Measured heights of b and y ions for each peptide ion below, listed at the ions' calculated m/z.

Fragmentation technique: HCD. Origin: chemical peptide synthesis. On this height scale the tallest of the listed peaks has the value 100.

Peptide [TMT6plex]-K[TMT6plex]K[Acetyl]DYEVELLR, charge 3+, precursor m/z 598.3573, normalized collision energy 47
175.119	77	y1
288.203	8	y2
294.218	4	b1^2
379.270	4	b2^2
401.287	31	y3
436.784	99	b3^2
518.316	19	b4^2
530.330	6	y4
582.837	100	b5^2
587.428	3	b1
629.398	23	y5
632.371	27	b6^2
696.892	29	b7^2
758.441	6	y6
809.976	3	b9^2
872.561	5	b3
921.504	34	y7
1036.531	7	y8
1164.667	5	b5
1206.636	6	y9

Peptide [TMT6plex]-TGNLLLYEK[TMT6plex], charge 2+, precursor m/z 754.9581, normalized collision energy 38
331.218	38	b1
376.276	100	y1
388.239	19	b2
502.282	78	b3
504.321	2	y6^2
505.318	55	y2
615.366	88	b4
668.382	78	y3
728.450	97	b5
781.466	59	y4
841.534	60	b6
894.550	29	y5
1004.598	20	b7
1007.634	9	y6
1121.677	4	y7
1133.640	14	b8
1178.698	11	y8

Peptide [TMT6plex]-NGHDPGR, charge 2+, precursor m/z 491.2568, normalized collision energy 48
175.119	65	y1
232.140	4	y2
327.164	3	b4^2
329.193	100	y3
344.213	17	b1
401.235	17	b2
538.294	7	b3
653.320	13	b4

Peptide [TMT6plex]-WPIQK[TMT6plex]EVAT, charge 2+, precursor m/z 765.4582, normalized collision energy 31
416.250	58	b1
556.355	5	b5^2
557.837	3	y8^2
620.876	25	b6^2
626.386	5	b3
670.411	35	b7^2
705.929	38	b8^2
754.445	5	b4
776.472	7	y5
904.530	10	y6
1017.614	4	y7
1114.667	100	y8

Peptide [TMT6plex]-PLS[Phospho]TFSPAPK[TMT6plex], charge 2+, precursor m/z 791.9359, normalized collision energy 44
327.223	4	b1
376.276	47	y1
440.307	20	b2
473.328	100	y2
544.366	7	y3
641.418	16	y4
728.450	8	y5
875.519	2	y6

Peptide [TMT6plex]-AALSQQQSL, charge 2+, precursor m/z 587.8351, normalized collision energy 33
132.102	19	y1
219.134	34	y2
301.207	7	b1
347.193	7	y3
372.244	30	b2
485.328	100	b3
572.361	74	b4
700.419	99	b5
828.478	73	b6
956.536	19	b7

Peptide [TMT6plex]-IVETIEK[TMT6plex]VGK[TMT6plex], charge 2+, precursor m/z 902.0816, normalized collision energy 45
343.254	100	b1
376.276	23	y1
433.297	42	y2
442.323	44	b2
509.837	2	y5^2
532.366	26	y3
571.365	60	b3
616.903	1	y7^2
636.402	2	b7^2
672.413	47	b4
681.424	2	y8^2
785.497	17	b5
889.624	16	y4
914.540	28	b6
1018.666	10	y5
1131.750	6	y6
1232.798	6	y7
1271.797	8	b7
1361.840	3	y8
1460.909	3	y9

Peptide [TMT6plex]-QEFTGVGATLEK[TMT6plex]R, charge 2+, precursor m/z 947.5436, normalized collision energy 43
175.119	50	y1
358.229	100	b1
487.271	98	b2
532.377	64	y2
634.340	30	b3
661.419	6	y3
735.387	22	b4
774.503	4	y4
792.409	37	b5
860.488	4	b12^2
875.551	4	y5
891.477	12	b6
946.588	3	y6
948.499	13	b7
1003.610	16	y7
1019.536	6	b8
1102.678	3	y8
1120.584	4	b9
1159.700	11	y9
1260.747	8	y10
1362.710	5	b11
1407.816	5	y11
1536.858	4	y12

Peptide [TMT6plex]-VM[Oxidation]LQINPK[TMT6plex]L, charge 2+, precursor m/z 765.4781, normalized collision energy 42
329.239	58	b1
476.274	14	b2
489.360	8	y2
586.413	100	y3
589.358	6	b3
700.456	33	y4
717.417	9	b4
813.540	10	y5
830.501	2	b5
941.598	5	y6
944.544	4	b6
1054.682	3	y7

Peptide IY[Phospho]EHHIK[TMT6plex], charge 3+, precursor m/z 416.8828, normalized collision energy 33
313.713	29	y3^2
357.121	8	b2
376.276	76	y1
380.644	4	b5^2
382.242	27	y4^2
446.764	5	y5^2
486.164	6	b3
489.360	53	y2
568.279	100	y6^2
623.223	12	b4
626.419	26	y3
760.281	6	b5